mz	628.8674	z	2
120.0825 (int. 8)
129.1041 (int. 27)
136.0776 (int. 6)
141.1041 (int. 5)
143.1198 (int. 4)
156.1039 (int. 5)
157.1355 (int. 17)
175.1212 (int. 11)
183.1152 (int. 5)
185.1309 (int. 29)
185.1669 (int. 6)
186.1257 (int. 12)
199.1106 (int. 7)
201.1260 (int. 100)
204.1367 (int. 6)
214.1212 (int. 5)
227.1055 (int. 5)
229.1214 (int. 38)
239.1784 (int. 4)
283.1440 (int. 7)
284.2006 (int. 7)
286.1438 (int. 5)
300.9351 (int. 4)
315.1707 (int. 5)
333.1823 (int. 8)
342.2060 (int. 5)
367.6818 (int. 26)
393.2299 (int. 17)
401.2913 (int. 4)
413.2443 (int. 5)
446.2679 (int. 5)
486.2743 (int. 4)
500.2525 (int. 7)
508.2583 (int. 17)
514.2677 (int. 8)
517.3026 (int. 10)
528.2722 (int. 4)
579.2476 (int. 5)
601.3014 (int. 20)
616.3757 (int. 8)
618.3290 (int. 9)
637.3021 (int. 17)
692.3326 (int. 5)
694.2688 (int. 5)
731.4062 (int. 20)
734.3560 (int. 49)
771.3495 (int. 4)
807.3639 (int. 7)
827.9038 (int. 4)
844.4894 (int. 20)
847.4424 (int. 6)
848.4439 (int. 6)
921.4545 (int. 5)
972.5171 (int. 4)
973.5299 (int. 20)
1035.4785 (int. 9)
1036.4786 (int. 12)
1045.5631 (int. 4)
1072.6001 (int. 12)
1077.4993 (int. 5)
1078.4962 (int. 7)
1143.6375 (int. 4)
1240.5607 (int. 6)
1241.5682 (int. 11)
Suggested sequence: LAVELDVAIEGK - 99%
Elemental formula: C56H97N13O19
Calculated mass: 1255.7024 Da
Precursor mass error: +14.2 ppm
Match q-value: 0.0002
Species: Carnobacterium maltaromaticum
Precursor neutral mass: 1255.720 Da
Marked peaks:
204.1367 y2
333.1823 y3
446.2679 y4
517.3026 y5
616.3757 y6
731.4062 y7
844.4894 y8
973.5299 y9
1072.6001 y10
1143.6375 y11
185.1309 b2
284.2006 b3
413.2443 b4
129.1041 y1-H2O
186.1257 y2-H2O
315.1707 y3-H2O
157.1355 a2
286.1438 DVA internal
Likely interfering peptide: DILDGKYDDLPEDAFR (3+), giving y1 175.1212, b2 229.1214, b3 342.2060, y3 393.2299, y4 508.2583, y5 637.3021, y6 734.3560, y7 847.4424, b9 1035.4785, y9 1077.4993, y10 1240.5607

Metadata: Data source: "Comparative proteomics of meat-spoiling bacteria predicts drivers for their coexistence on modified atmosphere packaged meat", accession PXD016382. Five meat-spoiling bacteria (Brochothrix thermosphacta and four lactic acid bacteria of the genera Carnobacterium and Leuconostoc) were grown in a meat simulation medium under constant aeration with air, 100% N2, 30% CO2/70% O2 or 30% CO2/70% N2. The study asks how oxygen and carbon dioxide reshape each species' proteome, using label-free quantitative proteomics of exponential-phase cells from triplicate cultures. Recorded for this sample: material: bacterial cells; medium: meat simulation medium; time: exponential growth phase. Proteins were cut into peptides with trypsin. MS instrument: Q Exactive HF-X | fragmentation: HCD.